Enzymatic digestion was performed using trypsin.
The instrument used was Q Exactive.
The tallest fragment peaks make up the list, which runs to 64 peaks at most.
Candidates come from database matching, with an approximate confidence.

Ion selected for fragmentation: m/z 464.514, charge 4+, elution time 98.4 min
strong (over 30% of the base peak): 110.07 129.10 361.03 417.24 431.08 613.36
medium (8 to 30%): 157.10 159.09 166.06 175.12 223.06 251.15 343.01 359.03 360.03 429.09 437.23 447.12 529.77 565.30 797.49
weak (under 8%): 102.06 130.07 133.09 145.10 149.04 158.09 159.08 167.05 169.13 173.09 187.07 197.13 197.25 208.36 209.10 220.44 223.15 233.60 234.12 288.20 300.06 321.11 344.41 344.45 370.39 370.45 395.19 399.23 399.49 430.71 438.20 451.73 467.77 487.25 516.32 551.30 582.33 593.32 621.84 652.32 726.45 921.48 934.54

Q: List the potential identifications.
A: {"GVIHWVSAAHALPVEIR": 0.99}

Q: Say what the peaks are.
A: {"175.12": "y1", "288.20": "y2", "417.24": "y3", "516.32": "y4", "613.36": "y5", "726.45": "y6", "797.49": "y7", "934.54": "y8", "467.77": "y8^2", "582.33": "y11^2", "157.10": "b2", "593.32": "b5", "921.48": "b9", "529.77": "b10^2", "565.30": "b11^2", "621.84": "b12^2", "158.09": "y1-NH3", "399.23": "y3-H2O", "129.10": "a2", "159.08": "int(SA)", "169.13": "int(PV-CO)", "197.13": "int(PV)", "209.10": "int(AH)", "223.15": "int(IH-CO)", "251.15": "int(IH)", "437.23": "int(IHW)", "102.06": "immonium E", "110.07": "immonium H", "159.09": "immonium W"}

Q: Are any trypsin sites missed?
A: Zero.

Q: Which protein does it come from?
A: Glutamine--tRNA ligase (glnS, Q8X9H8, Escherichia coli), residues 455 to 471.